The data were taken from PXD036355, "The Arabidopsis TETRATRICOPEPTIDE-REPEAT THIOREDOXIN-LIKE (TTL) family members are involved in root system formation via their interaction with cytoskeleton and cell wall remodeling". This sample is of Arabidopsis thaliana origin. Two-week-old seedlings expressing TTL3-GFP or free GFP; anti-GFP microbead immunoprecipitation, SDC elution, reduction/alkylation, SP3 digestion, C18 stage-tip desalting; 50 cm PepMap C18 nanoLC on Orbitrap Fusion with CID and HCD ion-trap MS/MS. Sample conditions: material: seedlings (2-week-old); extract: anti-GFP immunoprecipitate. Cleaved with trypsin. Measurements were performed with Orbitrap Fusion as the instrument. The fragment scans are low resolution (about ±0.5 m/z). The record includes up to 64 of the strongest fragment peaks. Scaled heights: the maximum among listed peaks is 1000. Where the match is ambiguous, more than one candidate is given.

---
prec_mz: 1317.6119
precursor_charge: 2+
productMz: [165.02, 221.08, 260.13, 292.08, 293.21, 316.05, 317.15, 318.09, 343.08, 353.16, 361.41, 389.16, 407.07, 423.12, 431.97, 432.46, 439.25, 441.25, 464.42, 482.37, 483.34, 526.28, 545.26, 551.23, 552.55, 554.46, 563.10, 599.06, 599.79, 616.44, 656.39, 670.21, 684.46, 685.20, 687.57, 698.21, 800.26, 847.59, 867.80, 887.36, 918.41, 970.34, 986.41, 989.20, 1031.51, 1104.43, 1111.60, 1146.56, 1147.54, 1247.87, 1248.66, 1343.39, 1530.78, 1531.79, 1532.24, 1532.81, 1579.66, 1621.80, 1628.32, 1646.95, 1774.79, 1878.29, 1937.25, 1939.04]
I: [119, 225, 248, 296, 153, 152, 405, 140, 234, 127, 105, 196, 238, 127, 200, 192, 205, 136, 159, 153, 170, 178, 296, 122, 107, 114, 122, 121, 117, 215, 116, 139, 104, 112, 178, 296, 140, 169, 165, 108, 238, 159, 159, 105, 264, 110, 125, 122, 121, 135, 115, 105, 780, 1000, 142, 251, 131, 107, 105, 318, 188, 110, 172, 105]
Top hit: GYAFC[+57.0215]VYQDPSVTDIAC[+57.0215]AALN[+0.9840]GIK, probability 98%
PTMs: carbamidomethylation on C5, carbamidomethylation on C17 and deamidation on N21 | Calculated mass: 2633.2142 Da | Matched intensity: 39% | Cleavages seen: 18 of 23 | Precursor neutral mass: 2633.209 Da
Labelled peaks: y2 +IK = 260.13, y3 +G = 317.15, y4 +N[+0.9840] = 431.97, y5 +L = 545.26, y6 +A = 616.44, y7 +A = 687.57, y8 +C[+57.0215] = 847.59, y9 +A = 918.41, y10 +I = 1031.51, y11 +D = 1146.56, y15 = 1530.78, y17(2+) +QD = 887.36, b2 +GY = 221.08, b3 +A = 292.08, b4 +F = 439.25, b5 +C[+57.0215] = 599.06, b6 +V = 698.21, b8 +YQ = 989.20, b9 +D = 1104.43, a6 or y7-NH3 = 670.21